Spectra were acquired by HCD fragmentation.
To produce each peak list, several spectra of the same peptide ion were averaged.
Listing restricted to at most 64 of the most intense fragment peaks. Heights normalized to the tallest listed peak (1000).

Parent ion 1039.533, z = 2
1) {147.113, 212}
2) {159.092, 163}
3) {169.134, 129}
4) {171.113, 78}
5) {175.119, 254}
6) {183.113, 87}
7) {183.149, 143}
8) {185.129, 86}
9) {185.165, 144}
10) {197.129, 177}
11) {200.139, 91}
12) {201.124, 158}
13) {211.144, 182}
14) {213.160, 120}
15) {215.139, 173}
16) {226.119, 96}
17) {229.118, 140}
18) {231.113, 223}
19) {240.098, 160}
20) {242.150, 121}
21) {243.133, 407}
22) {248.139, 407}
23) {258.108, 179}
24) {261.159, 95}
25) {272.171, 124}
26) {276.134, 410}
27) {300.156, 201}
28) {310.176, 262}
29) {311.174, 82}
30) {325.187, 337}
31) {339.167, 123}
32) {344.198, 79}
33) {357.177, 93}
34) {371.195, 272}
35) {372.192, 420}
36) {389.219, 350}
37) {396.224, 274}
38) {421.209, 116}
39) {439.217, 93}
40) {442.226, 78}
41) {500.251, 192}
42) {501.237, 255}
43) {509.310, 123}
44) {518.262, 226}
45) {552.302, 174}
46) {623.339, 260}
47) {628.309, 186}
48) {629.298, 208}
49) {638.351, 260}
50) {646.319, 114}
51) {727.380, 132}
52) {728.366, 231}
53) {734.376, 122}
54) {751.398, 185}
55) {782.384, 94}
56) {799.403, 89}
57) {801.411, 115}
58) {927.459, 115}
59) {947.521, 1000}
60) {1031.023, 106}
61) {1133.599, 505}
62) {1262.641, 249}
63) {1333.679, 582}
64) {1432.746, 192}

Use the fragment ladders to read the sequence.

The precursor has m/z 1039.533 and charge 2+, which gives a neutral mass of 2077.051 Da.

y ladder (C-terminus first), start = water + proton (19.018):
y1 147.113: +128.095 = K
y2 310.176: +163.063 = Y
y3 439.217: +129.041 = E
y4 552.302: +113.085 = L/I
y5 623.339: +71.037 = A
y6 751.398: +128.059 = Q
y8 947.521: +196.123 = a gap consistent with P + V
y9 1133.599: +186.078 = W
y10 1262.641: +129.042 = E
y11 1333.679: +71.038 = A
y12 1432.746: +99.067 = V
From the final y ion to the full peptide (MH+): 645.31 = a gap, left open

The b ladder begins at 1.007 (a proton) and is read from the N-terminus:
b2 276.134: +275.127 = a gap consistent with F + Q, or K + M(+15.99)
b3 389.219: +113.085 = L/I
b4 518.262: +129.043 = E
b5 646.319: +128.057 = Q

These steps get as far as (275.127 Da)LEQVAEW(196.123 Da)QALEYK, leaving the gaps open. Leu and Ile weigh the same, so both are written L.

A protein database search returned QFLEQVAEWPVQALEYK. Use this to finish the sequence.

275.127 Da is QF, whose residues add up to 275.127.
196.123 Da is PV, whose residues add up to 196.121.
Total: 2077.052 Da calculated, 2077.051 Da from the precursor.

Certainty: 0.99
Fragment ions: y1 at 147.113 | y2 at 310.176 | y3 at 439.217 | y4 at 552.302 | y5 at 623.339 | y6 at 751.398 | y8 at 947.521 | y9 at 1133.599 | y10 at 1262.641 | y11 at 1333.679 | y12 at 1432.746 | b2 at 276.134 | b3 at 389.219 | b4 at 518.262 | b5 at 646.319 | y3-H2O at 421.209 | y6-NH3 at 734.376 | b3-NH3 at 372.192 | b4-H2O at 500.251 | b4-NH3 at 501.237 | b5-H2O at 628.309 | b5-NH3 at 629.298 | b6-H2O at 727.380 | b6-NH3 at 728.366 | b7-NH3 at 799.403 | b8-H2O at 927.459 | a2 at 248.139 | p-NH3^2 at 1031.023 | int(PV-CO) at 169.134 | int(VA) at 171.113 | int(AL) at 185.129 | int(PV) at 197.129 | int(LE-CO) at 215.139 | int(EQ-H2O) at 240.098 | int(LE) at 243.133 | int(EQ) at 258.108 | int(FL) at 261.159 | int(VAE) at 300.156 | int(PVQ) at 325.187 | int(EQV-H2O) at 339.167 | int(EQV) at 357.177 | int(LEQ) at 371.195 | int(PVQA) at 396.224 | int(QALE) at 442.226 | int(PVQAL) at 509.310 | int(PVQALE) at 638.351 | imm W at 159.092 | y2 isotope at 311.174